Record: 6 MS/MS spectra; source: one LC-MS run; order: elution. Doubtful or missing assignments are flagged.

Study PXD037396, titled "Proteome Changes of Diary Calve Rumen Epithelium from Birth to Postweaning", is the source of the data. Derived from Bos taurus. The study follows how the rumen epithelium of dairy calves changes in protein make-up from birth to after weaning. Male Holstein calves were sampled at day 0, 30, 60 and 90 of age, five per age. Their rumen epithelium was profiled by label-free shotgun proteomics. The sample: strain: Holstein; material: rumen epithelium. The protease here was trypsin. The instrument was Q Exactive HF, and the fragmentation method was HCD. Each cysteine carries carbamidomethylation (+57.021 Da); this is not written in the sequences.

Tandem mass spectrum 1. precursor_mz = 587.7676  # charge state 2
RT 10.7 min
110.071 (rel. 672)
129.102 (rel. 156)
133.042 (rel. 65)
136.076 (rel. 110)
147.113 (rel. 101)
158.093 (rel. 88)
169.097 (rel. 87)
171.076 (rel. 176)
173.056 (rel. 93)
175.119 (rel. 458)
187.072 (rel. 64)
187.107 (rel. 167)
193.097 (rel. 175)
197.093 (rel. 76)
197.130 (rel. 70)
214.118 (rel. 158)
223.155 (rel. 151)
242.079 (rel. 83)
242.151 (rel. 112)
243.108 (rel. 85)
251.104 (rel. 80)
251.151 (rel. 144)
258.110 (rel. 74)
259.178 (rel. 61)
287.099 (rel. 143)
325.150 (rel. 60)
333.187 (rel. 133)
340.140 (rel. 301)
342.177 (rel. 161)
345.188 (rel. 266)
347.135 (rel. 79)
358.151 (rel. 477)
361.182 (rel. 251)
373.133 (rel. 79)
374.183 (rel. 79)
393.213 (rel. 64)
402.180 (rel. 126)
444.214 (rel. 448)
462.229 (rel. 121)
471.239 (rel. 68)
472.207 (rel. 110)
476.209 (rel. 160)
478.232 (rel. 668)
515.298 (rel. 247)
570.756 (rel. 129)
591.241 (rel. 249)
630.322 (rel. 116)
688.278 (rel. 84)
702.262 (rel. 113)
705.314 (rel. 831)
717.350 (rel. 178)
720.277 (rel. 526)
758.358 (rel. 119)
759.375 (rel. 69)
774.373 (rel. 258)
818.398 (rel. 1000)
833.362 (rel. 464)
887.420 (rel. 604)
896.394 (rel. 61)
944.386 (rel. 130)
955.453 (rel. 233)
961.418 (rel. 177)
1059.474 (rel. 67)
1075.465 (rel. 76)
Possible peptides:
1) VNQLEDDGER (99%)
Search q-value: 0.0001; Neutral mass: 1173.521 Da; Order not fixed by the main ion series: G8-E9
Labelled peaks:
- y1-NH3, 158.093
- y1, 175.119
- b2-NH3, 197.093
- b2, 214.118
- b3-NH3, 325.150
- b3, 342.177
- y3, 361.182
- y8-H2O 2+, 472.207
- y4, 476.209
- y5, 591.241
- y6-H2O, 702.262
- y6, 720.277
- y7, 833.362
- y8-NH3, 944.386
- y8, 961.418
- y9, 1075.465

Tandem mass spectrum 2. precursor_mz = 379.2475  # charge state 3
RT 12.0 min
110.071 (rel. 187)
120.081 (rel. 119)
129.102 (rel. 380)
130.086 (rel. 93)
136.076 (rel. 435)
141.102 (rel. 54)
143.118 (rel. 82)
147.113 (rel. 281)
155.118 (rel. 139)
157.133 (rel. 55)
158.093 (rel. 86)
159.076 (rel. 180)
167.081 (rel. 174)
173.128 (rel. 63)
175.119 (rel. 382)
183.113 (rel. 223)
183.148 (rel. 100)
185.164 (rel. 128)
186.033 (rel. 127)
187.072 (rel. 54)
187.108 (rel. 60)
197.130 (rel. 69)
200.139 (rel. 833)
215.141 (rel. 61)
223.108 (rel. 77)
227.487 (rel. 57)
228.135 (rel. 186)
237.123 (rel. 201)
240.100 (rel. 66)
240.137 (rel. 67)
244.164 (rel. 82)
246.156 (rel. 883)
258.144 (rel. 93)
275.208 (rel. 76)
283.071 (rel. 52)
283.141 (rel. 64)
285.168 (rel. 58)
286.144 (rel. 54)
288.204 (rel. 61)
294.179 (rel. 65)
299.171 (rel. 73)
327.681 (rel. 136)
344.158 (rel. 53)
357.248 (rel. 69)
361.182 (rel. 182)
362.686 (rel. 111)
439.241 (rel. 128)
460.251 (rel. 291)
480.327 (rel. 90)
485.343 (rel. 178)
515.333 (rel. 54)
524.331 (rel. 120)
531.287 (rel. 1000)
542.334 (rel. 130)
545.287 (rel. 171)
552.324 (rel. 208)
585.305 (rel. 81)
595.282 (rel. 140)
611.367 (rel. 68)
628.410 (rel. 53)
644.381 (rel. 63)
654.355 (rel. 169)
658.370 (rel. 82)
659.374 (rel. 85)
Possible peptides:
1) RQPGLVPLKK (90%)
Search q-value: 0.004; Neutral mass: 1134.721 Da; Order not fixed by the main ion series: R1-Q2, P3-G4, P7-L8
Labelled peaks:
- y1-H2O, 129.102
- y1-NH3, 130.086
- y1, 147.113
- y2, 275.208
- b2, 285.168
- b4, 439.241
- y4, 485.343
- a5, 524.331
- b5, 552.324
Probably mixed in: NLAVDAR/2 at m/z 379.71, with y1 175.119, b2 228.135, y2 246.156, b3 299.171, y3 361.182, y4 460.251, y5 531.287

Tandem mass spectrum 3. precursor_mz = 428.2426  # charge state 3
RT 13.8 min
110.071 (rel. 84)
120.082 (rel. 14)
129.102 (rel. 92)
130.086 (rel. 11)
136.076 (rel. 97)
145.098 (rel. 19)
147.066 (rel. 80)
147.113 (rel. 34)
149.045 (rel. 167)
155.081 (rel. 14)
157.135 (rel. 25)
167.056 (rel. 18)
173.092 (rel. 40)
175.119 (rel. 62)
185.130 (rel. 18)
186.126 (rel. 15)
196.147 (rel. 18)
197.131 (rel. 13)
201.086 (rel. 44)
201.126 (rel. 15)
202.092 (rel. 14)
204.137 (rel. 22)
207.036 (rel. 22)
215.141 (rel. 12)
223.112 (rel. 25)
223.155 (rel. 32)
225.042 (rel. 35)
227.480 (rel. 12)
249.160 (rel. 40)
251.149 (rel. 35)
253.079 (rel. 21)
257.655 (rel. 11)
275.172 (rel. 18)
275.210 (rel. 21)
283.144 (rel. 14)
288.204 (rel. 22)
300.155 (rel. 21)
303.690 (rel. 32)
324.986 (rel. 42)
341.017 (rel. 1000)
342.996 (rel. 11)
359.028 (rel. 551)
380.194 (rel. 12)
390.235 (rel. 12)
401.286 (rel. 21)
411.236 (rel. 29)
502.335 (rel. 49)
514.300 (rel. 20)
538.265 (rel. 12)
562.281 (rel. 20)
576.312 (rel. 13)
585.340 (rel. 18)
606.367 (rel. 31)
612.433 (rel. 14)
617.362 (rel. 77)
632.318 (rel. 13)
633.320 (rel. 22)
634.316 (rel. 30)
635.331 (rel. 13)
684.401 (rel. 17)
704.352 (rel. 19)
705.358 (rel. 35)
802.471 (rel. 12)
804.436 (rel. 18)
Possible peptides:
1) HLETGKDTLLR (90%)
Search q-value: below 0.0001; Neutral mass: 1281.706 Da; Order not fixed by the main ion series: H1-L2
Labelled peaks:
- imm H, 110.071
- y1, 175.119
- a2, 223.155
- b2, 251.149
- y2, 288.204
- b3, 380.194
- y3, 401.286
- y4, 502.335
- b5, 538.265
- y5, 617.362
- y7, 802.471
Probably mixed in: YLAEVAAGDDKK/3 at m/z 427.22, with y1 147.113, y2 275.210, y3 390.235, y5 562.281, y6 633.320, y7 704.352

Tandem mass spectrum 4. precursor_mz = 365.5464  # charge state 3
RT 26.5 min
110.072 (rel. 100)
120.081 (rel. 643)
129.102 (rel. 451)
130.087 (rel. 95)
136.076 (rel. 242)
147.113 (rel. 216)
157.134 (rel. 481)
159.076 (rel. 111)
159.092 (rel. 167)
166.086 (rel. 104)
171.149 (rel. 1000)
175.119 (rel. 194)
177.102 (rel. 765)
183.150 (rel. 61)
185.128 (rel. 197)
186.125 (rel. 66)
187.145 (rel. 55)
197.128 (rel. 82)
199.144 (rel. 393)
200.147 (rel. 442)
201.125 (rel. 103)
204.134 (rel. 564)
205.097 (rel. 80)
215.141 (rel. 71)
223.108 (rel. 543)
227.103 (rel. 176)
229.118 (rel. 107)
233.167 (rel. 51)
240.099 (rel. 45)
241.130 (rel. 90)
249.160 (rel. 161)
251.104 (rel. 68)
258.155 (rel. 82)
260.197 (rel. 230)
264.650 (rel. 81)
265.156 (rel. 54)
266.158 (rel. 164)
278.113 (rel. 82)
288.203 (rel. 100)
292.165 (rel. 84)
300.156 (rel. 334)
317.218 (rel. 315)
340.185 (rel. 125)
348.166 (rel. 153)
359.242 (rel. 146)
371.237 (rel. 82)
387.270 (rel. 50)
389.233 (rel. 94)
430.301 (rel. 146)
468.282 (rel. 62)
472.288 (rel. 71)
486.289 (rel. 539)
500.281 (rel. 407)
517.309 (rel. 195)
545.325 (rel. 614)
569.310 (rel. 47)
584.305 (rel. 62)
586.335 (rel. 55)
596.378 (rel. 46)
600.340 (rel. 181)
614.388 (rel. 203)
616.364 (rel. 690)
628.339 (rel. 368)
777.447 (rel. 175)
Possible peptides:
1) GFIYKPELK (99%)
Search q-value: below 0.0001; Neutral mass: 1093.617 Da; Order not fixed by the main ion series: G1-F2, P6-E7
Labelled peaks:
- imm F, 120.081
- y1-H2O, 129.102
- y1-NH3, 130.087
- imm Y, 136.076
- y1, 147.113
- a2, 177.102
- b2, 205.097
- y2, 260.197
- PEL internal, 340.185
- y4-H2O, 468.282
- y4, 486.289
- y5-H2O, 596.378
- y5, 614.388
- y6, 777.447

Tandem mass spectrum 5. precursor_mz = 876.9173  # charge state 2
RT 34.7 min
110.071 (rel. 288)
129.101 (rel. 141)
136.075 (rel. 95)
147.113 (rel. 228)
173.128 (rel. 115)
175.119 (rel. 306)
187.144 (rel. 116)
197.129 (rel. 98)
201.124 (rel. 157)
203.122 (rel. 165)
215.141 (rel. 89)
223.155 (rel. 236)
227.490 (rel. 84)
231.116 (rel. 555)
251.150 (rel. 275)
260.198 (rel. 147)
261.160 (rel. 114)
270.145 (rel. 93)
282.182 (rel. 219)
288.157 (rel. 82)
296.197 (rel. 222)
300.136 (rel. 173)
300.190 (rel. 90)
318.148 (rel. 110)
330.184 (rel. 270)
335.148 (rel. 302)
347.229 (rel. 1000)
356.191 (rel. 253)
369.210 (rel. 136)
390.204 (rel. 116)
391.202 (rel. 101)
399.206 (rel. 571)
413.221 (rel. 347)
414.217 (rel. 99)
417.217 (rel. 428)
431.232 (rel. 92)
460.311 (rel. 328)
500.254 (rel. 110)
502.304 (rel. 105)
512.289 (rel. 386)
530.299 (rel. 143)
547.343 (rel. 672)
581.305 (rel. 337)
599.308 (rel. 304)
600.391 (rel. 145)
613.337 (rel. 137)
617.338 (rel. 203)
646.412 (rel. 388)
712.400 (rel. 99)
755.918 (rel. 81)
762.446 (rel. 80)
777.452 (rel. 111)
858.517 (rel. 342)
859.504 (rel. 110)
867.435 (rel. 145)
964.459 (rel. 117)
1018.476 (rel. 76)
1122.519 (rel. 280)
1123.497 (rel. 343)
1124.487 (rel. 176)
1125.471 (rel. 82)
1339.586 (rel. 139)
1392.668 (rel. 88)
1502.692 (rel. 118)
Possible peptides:
1) HLYAWNDGNQMIYK (60%)
Neutral mass: 1751.820 Da
Labelled peaks:
- imm H, 110.071
- y1-H2O, 129.101
- imm Y, 136.075
- y1, 147.113
- a2, 223.155
- b2, 251.150
- b3, 414.217
- y11, 1339.586
- y12, 1502.692

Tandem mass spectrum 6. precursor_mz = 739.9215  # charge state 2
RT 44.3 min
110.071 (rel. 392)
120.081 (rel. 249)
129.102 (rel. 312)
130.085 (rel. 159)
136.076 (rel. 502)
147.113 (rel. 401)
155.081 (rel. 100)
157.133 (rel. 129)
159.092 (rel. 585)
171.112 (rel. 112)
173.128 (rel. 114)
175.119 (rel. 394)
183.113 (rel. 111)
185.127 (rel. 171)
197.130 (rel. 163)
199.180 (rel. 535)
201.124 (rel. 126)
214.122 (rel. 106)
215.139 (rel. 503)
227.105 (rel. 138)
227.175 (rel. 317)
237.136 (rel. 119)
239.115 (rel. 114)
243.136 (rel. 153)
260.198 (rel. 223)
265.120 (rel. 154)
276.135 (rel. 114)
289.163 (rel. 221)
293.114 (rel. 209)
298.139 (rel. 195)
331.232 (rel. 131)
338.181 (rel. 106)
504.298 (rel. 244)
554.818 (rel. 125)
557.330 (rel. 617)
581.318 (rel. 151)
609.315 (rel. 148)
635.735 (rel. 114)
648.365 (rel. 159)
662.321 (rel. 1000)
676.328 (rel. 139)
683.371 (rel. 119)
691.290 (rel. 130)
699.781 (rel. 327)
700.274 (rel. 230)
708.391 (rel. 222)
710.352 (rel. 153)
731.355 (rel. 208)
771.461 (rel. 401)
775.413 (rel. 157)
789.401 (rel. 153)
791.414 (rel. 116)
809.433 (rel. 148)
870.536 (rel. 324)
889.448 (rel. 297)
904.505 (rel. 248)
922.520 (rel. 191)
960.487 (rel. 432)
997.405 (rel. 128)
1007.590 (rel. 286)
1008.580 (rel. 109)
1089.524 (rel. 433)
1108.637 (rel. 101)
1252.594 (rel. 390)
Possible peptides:
1) IAWTHVTIPEALK (99%)
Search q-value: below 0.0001; Neutral mass: 1477.828 Da; Order not fixed by the main ion series: P9-E10
Labelled peaks:
- imm H, 110.071
- y1-H2O, 129.102
- y1-NH3, 130.085
- y1, 147.113
- a2, 157.133
- imm W, 159.092
- b2, 185.127
- y2, 260.198
- PEA internal, 298.139
- y3, 331.232
- THV internal, 338.181
- y9 2+, 504.298
- y10 2+, 554.818
- y5, 557.330
- a5, 581.318
- b5, 609.315
- y12 2+, 683.371
- b6, 708.391
- y7, 771.461
- b7-H2O, 791.414
- b7, 809.433
- y8, 870.536
- b8-H2O, 904.505
- b8, 922.520
- y9, 1007.590
- y10, 1108.637
Probably mixed in: LLYEANLPENFR/2 at m/z 739.88, with y1 175.119, b2 227.175, y6 775.413, y7 889.448, y8 960.487, y10 1252.594